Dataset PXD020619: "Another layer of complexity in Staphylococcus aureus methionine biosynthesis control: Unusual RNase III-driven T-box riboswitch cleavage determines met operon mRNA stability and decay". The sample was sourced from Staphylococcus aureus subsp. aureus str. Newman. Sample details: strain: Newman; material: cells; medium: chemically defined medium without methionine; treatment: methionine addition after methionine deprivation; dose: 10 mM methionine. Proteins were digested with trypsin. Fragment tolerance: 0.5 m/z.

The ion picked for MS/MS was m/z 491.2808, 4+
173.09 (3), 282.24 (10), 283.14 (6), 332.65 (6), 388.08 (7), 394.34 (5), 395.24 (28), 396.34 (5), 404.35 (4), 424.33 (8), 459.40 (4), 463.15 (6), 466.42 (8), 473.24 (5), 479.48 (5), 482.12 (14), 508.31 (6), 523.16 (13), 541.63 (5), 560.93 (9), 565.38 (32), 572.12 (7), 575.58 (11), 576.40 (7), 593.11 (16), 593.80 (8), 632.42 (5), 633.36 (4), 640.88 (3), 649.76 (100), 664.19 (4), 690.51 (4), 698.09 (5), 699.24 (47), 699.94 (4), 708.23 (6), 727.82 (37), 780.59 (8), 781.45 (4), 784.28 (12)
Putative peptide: K(+8.01)PDEIR(+10.01)PLDSEVGILPR(+10.01)
Est. probability: 0.90
Modifications: a heavy SILAC label on K1, a heavy SILAC label on R6 and a heavy SILAC label on R17; Chemical formula: C67[13C]18H144N14[15N]10O27; Monoisotopic mass: 1961.0940 Da; Mass error: +0.0 ppm; Order taken from the database: K1-E11, P16-R17
Explained peaks: 282.24 = y2, 395.24 = y3, 508.31 = y4, 565.38 = y5, 649.76 = b11^2+, 699.24 = b12^2+, 727.82 = b13^2+, 784.28 = b14^2+, 560.93 = b15^3+, 396.34 = y3 13C